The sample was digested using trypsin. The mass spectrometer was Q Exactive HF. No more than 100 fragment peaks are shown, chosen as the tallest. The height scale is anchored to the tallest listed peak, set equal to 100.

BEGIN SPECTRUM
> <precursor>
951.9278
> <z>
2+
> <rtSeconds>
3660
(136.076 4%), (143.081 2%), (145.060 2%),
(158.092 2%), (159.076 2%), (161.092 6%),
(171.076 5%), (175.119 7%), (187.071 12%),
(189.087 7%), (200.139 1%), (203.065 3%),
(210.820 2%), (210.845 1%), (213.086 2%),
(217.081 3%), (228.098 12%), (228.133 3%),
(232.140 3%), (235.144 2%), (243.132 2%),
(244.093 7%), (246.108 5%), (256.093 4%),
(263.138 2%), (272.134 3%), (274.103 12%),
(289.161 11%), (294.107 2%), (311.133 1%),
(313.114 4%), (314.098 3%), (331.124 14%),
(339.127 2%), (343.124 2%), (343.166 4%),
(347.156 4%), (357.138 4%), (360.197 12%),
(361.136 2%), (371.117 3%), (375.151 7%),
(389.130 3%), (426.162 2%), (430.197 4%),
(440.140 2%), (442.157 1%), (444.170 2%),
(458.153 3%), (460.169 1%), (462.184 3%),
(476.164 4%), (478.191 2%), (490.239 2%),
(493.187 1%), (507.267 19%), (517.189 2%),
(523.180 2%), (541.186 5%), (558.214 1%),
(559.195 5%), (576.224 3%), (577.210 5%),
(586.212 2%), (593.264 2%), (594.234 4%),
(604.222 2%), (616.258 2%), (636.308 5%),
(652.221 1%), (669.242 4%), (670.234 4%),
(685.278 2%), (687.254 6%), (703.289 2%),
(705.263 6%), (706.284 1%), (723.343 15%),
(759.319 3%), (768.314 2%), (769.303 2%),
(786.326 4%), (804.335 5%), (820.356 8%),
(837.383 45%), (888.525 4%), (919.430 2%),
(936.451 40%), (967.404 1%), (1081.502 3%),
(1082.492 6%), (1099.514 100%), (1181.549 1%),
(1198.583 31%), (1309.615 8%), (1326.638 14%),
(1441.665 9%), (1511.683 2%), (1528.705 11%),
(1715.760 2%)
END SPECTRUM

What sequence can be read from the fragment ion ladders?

The precursor's neutral mass is 1901.841 Da, given m/z 951.9278 and charge 2+.

y-ion series, C-terminus onward, starting at 19.018 (water plus a proton):
y1 175.119: +156.101 = R
y2 232.140: +57.021 = G
y3 289.161: +57.021 = G
y4 360.197: +71.036 = A
y5 507.267: +147.070 = F
y6 636.308: +129.041 = E
y7 723.343: +87.035 = S
y8 837.383: +114.040 = N
y9 936.451: +99.068 = V
y10 1099.514: +163.063 = Y
y11 1198.583: +99.069 = V
y12 1326.638: +128.055 = Q
y13 1441.665: +115.027 = D
y14 1528.705: +87.040 = S
What remains between the final y ion and the whole peptide (MH+)? 374.14 = an unresolved gap

b ladder, read from the N-terminal end, beginning with a proton (1.007):
b2 189.087: +188.080 = a gap (could be G + M, or S + T, in either order)
b3 246.108: +57.021 = G
b4 375.151: +129.043 = E
b5 462.184: +87.033 = S
b6 577.210: +115.026 = D
b7 705.263: +128.053 = Q
b8 804.335: +99.072 = V
b9 967.404: +163.069 = Y

These singly charged ions give only part of the sequence: {188.080}GESDQVYVNSEFAGGR.

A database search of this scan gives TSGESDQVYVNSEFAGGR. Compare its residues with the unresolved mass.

- TS: calculated 188.080, observed 188.080
Peptide mass: 1901.839 Da (calculated).

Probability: 99%
Fragment ions: 1099.514 [y10]; 837.383 [y8]; 936.451 [y9]; 1198.583 [y11]; 507.267 [y5]; 723.343 [y7]; 1326.638 [y12]; 331.124 [SDQ internal]; 360.197 [y4]; 228.098 [b3-H2O]; 274.103 [SGE internal]; 187.071 [GE internal]; 289.161 [y3]; 1528.705 [y14]; 1441.665 [y13]; 820.356 [y8-NH3]; 1309.615 [y12-NH3]; 175.119 [y1]; 189.087 [b2]; 244.093 [DQ internal]; 375.151 [b4]; 687.254 [b7-H2O]; 1082.492 [y10-NH3]; 161.092 [a2]; 705.263 [b7]; 171.076 [b2-H2O]; 577.210 [b6]; 246.108 [b3]; 636.308 [y6]; 804.335 [b8]; 559.195 [b6-H2O]; 347.156 [a4]; 786.326 [b8-H2O]; 136.076 [Imm-Y]; 256.093 [SGE-H2O internal]; 357.138 [b4-H2O]; 313.114 [SDQ-H2O internal]; 217.081 [ES internal]; 232.140 [y2]; 389.130 [GESD internal]; 203.065 [SD internal]; 228.133 [QV internal]; 462.184 [b5]; 1081.502 [y10-H2O]; 272.134 [y3-NH3]; 919.430 [y9-NH3]; 444.170 [b5-H2O]; 478.191 [NSEF internal]; 490.239 [y5-NH3]; 158.092 [y1-NH3]; 159.076 [GE-CO internal]; 145.060 [SG internal]; 235.144 [VY-CO internal]; 361.136 [SGES internal]; 263.138 [VY internal]; 1511.683 [y14-NH3]; 1181.549 [y11-NH3]; 200.139 [QV-CO internal]; 460.169 [ESDQ internal]; 967.404 [b9]